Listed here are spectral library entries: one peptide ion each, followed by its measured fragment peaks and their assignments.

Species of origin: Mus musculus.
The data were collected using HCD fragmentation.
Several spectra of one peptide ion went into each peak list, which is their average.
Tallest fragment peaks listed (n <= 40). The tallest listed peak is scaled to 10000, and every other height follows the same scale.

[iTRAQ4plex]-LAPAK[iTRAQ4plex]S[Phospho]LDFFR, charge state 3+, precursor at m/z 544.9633
120.081=2007 (F immonium)
145.109=3159 (tag ion)
157.134=244
158.093=404 (y1-17)
175.119=1886 (y1)
230.198=880 (a1)
258.193=1101 (b1)
291.215=255
305.160=364 (y2-17)
329.230=542 (b2)
385.263=537 (b5^2)
419.773=508 (b6-98^2)
469.256=2903 (y3)
506.302=271
511.637=382
511.971=670
512.305=10000 (precursor-98^3)
518.308=1251
519.797=433 (y7-98^2)
533.829=2301 (b8-98^2)
542.835=268
555.315=460 (y8-98^2)
584.279=324 (y4)
603.342=260
603.842=4775 (y9-98^2)
607.362=527 (b9-98^2)
612.847=526
639.360=3130 (y10-98^2)
648.362=239
695.903=2522
697.375=425
704.908=286
738.428=887
766.390=778 (y6-98)
809.465=464
922.550=290
1062.577=567
1133.612=284
1206.678=222 (y9-98)
1246.691=243
Certainty: high

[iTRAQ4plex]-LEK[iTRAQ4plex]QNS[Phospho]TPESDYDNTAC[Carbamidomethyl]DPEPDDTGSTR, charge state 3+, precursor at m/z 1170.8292
138.055=856
145.109=886 (tag ion)
175.119=749 (y1)
199.108=599 (internal TP)
227.103=1055 (internal PE)
420.220=788 (y4)
429.162=789 (internal PESD)
451.272=868 (b5^2)
485.783=1294 (b6-98^2)
514.294=626
521.269=3694 (y5)
527.300=793
536.306=1113 (b7-98^2)
636.295=2047 (y6)
649.354=1090 (b9-98^2)
659.436=851 (b3)
741.375=562
741.875=601
750.384=2362 (b11-98^2)
787.496=1046 (b4)
848.376=6660 (y8)
880.920=565
889.429=1514 (b13-98^2)
901.537=1921 (b5)
938.426=580 (b13^2)
946.452=995 (b14-98^2)
970.565=1212 (b6-98)
974.972=555
987.968=927
996.980=602 (b15-98^2)
1023.979=581
1027.583=624
1053.594=1520
1071.606=1996 (b7-98)
1074.472=10000 (y10)
1161.506=759 (b17^2)
1189.500=1329 (y11)
1297.699=545 (b9-98)
1349.534=1278 (y12)
1420.573=912 (y13)
Certainty: fairly high
Not ruled out: [iTRAQ4plex]-LEK[iTRAQ4plex]QNST[Phospho]PESDYDNTAC[Carbamidomethyl]DPEPDDTGSTR | very low